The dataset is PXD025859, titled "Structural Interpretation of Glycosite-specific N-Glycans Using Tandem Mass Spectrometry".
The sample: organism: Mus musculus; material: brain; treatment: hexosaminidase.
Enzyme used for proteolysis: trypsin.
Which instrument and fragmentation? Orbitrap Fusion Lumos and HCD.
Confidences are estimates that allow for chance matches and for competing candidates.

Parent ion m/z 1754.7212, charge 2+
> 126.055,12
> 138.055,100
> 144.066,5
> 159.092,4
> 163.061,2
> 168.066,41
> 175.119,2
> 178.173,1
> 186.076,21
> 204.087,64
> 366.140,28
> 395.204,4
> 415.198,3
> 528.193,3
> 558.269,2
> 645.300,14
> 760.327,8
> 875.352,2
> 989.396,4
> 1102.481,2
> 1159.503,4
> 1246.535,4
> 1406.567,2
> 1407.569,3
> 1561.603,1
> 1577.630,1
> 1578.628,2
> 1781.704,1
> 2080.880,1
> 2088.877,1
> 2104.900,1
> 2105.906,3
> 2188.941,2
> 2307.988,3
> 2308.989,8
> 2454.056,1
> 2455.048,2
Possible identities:
- LDWLGNC[+57.0215]SGLNDDSYGYR carrying about 1404 Da of N-glycan of unsettled composition: strong
Observed mass: 3507.428 Da
Assigned peaks: {"ox HexNAc fragment": 138.055, "ox HexNAc fragment": 144.066, "imm. W": 159.092, "ox HexNAc-2H2O": 168.066, "y_1": 175.119, "ox HexNAc-H2O": 186.076, "ox HexNAc": 204.087, "ox HexHexNAc": 366.140, "y_3": 395.204, "b_3": 415.198, "ox Hex2HexNAc": 528.193, "y_4": 558.269, "y_5": 645.300, "y_6": 760.327, "y_7": 875.352, "y_8": 989.396, "y_9": 1102.481, "y_10": 1159.503, "y_11": 1246.535, "y_12": 1406.567, "y_12 isotope": 1407.569, "y_14": 1577.630, "y_14 isotope": 1578.628, "Y0": 2104.900, "Y0 isotope": 2105.906, "Y1": 2307.988, "Y1 isotope": 2308.989, "Y1+Fuc": 2454.056, "Y1+Fuc isotope": 2455.048}